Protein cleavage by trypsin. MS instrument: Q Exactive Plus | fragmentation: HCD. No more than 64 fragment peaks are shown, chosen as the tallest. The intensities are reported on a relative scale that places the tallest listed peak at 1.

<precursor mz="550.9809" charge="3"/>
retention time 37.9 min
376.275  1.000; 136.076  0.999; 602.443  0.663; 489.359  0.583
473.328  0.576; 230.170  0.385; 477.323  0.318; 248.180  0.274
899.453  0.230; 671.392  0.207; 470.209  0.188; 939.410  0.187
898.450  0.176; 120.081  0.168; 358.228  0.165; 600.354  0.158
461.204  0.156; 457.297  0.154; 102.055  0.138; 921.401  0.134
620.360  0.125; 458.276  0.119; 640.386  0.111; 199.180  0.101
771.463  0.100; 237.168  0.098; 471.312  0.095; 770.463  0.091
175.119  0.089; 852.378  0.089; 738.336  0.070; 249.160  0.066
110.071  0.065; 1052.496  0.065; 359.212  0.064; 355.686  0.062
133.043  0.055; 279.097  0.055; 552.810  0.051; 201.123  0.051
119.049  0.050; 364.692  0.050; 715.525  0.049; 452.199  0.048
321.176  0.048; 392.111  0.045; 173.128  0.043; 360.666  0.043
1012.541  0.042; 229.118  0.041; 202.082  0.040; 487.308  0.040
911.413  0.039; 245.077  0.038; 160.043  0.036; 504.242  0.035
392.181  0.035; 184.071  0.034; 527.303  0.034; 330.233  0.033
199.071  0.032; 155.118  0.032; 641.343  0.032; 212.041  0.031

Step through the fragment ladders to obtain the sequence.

The precursor m/z of 550.9809 at charge 3+ translates to a neutral mass of 1649.921 Da.

y series read C-terminus first; origin at water plus a proton (19.018):
y1 376.275: +357.257 = K(+229.16)
y2 477.323: +101.048 = T
y3 640.386: +163.063 = Y
Last y -> MH+ (whole peptide): 1010.54 = residues left unassigned

Starting from a proton (1.007), the b series reads from the N-terminus:
b1 358.228: +357.221 = Q with the terminal +229.16
b2 457.297: +99.069 = V
b3 620.360: +163.063 = Y
b5 898.450: +278.090 = a gap that may be D + Y, or F + M, or M + M(+15.99) (this step gives no order)

Across the two ladders, b 898.450 to the complement of y 640.386: 113.10 = L/I

Reading, N- to C-terminus: (tmt)-QVY<gap 278.090>LYTK(tmt) (unresolved stretches are given as masses). Any L could be I.

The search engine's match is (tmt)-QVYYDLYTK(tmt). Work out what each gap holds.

278.090 Da is YD, whose residues add up to 278.090.
Calculated mass 1649.907 Da; observed 1649.921 Da.

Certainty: highly likely, 90%
Fragment assignments: imm Y at 136.076, whole tag at 230.170, a1 at 330.233, b1 at 358.228, y1 at 376.275, internal YDL at 392.181, b2 at 457.297, y2 at 477.323, b3 at 620.360, y3 at 640.386, b5 at 898.450